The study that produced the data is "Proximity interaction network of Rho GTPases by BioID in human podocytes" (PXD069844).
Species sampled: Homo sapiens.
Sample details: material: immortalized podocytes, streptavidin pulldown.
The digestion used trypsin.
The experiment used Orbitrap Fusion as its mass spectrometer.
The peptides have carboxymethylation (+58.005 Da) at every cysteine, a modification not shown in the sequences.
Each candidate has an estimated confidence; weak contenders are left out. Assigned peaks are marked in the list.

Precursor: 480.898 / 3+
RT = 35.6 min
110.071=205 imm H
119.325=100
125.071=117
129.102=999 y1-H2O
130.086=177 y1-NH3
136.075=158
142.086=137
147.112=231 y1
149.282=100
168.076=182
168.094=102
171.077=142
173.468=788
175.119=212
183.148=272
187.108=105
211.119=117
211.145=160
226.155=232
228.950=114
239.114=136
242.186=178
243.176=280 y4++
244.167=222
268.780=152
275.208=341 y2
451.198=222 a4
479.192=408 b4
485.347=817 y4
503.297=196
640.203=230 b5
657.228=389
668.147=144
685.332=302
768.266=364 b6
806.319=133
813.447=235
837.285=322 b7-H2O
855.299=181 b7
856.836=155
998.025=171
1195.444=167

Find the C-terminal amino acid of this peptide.
K = lysine.

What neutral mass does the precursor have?
The m/z less the proton mass (1.00728), all multiplied by 3, is 1439.672 Da.

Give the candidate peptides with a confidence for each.
1. (-17.03)-QETHCQSTPLKK, 99%

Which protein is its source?
Anillin (ANLN, Q9NQW6), residues 465 to 476.

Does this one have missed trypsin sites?
Missed cleavage count: 1; located after K11.

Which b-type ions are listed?
b4, b5, b6 and b7.

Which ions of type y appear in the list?
y1, y2 and y4.